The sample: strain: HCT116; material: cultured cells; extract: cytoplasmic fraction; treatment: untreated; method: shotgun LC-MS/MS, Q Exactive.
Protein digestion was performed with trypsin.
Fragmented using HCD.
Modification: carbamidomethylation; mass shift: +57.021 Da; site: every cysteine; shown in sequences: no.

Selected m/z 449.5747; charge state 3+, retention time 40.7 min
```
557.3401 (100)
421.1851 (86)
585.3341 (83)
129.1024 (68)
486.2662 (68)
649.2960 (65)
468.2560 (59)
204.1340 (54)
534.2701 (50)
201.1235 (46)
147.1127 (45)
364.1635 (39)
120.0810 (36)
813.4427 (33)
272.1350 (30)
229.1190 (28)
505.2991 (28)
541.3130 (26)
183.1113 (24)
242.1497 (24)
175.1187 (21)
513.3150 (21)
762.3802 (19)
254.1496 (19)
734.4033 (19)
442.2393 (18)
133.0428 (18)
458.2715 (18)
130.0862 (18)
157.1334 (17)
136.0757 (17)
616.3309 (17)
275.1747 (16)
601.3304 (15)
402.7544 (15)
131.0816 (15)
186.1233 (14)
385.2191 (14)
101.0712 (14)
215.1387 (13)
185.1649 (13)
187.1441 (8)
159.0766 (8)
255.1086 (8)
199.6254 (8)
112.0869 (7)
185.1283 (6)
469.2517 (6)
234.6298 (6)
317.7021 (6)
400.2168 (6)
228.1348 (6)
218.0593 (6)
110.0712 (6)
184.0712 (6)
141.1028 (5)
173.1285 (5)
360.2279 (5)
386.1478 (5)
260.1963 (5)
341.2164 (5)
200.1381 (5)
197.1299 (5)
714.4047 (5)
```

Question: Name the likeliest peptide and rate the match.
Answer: RDITVLDLGCGK - 99%

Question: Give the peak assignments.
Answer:
m/z 147.11: y1
m/z 204.13: y2
m/z 364.16: y3
m/z 421.19: y4
m/z 534.27: y5
m/z 649.30: y6
m/z 762.38: y7
m/z 272.14: b2
m/z 385.22: b3
m/z 486.27: b4
m/z 585.33: b5
m/z 813.44: b7
m/z 129.10: y1-H2O
m/z 130.09: y1-NH3
m/z 186.12: y2-H2O
m/z 255.11: b2-NH3
m/z 468.26: b4-H2O
m/z 234.63: b4-H2O++
m/z 458.27: a4
m/z 557.34: a5
m/z 173.13: int TV-CO
m/z 183.11: int TV-H2O
m/z 187.14: int IT-CO
m/z 197.13: int IT-H2O
m/z 201.12: int TV
m/z 215.14: int IT
m/z 218.06: int GC
m/z 229.12: int DI
m/z 112.09: R-NH3 immonium
m/z 133.04: C(cam) immonium